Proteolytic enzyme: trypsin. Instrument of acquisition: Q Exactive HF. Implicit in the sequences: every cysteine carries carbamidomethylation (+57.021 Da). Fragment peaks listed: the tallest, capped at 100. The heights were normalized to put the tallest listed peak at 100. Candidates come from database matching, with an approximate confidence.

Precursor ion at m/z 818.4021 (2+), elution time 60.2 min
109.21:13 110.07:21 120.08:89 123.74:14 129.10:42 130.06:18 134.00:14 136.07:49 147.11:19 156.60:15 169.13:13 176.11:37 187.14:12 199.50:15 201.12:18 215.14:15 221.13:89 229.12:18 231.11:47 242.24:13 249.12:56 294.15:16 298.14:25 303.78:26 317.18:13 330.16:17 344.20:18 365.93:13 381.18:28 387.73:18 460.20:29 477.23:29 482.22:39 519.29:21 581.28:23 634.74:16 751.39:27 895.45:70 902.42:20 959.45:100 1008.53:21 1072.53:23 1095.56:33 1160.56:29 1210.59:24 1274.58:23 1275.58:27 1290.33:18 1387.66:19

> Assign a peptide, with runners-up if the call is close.
FTLDSLGSGLYTSM[Oxidation]K
Assignment confidence: very strong, 99%

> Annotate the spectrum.
147.11	y1
294.15	y2
381.18	y3
482.22	y4
902.42	y8
959.45	y9
1072.53	y10
1274.58	y12
1387.66	y13
249.12	b2
477.23	b4
129.10	y1-H2O
317.18	y3-CH4SO
751.39	y7-CH4SO
895.45	y9-CH4SO
1008.53	y10-CH4SO
1095.56	y11-CH4SO
1210.59	y12-CH4SO
231.11	b2-H2O
344.20	b3-H2O
221.13	a2
187.14	int(TL-CO)
201.12	int(SL)
215.14	int(TL)
229.12	int(LD)
330.16	int(TLD)
120.08	imm(F)
136.07	imm(Y)
1275.58	y12 isotope